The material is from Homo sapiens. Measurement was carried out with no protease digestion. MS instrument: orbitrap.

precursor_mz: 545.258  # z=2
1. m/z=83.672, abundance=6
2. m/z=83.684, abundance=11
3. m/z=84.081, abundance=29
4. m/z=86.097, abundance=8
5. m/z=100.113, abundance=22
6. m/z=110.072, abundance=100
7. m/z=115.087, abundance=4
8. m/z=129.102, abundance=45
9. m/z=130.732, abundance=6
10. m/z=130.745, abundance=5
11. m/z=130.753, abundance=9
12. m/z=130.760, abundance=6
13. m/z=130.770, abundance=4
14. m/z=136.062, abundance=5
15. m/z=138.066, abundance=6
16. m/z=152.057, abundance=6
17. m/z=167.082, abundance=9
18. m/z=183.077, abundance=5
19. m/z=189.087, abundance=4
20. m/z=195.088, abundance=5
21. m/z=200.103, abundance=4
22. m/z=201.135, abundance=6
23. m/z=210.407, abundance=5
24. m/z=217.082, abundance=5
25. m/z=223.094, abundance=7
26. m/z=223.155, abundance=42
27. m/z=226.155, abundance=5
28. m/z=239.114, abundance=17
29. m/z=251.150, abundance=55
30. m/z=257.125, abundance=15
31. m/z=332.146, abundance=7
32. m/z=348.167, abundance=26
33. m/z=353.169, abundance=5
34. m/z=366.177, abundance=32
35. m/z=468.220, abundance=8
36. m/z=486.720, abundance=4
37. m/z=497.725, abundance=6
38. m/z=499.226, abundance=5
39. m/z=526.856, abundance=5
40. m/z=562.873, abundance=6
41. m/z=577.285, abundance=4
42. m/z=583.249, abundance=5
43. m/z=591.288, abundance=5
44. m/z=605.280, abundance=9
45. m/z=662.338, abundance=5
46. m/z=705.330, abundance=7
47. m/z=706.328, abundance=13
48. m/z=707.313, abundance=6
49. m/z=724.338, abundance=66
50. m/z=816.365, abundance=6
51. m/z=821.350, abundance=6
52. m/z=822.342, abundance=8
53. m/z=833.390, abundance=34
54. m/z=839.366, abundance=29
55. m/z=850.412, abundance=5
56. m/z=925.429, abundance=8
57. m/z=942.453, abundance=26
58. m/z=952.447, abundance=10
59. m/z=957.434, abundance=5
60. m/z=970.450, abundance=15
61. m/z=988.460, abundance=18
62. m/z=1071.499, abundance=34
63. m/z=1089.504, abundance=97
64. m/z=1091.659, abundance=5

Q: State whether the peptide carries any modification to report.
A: None.

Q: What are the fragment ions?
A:
86.097: immonium L/I
110.072: immonium H
223.155: a2+
239.114: y2-H2O+
251.150: b2+
257.125: y2+
348.167: b3-H2O+
353.169: b6++
366.177: b3+
468.220: internal-PQNQ
499.226: y4+
591.288: b5+
605.280: internal-PQNQH
705.330: b6+
706.328: y6-H2O+
707.313: y6-NH3+
724.338: y6+
816.365: b7-NH3+
821.350: y7-H2O+
822.342: y7-NH3+
833.390: b7+
839.366: y7+
942.453: a8+
952.447: y8+
970.450: b8+
1089.504: precursor+

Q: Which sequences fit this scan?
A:
* HLDPQNQHT | firm

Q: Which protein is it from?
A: Nucleobindin-1 (NUCB1, Q02818), residues 140 to 148.

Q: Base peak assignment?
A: The peak at m/z 110.072 belongs to immonium H, i.e. the immonium ion of histidine.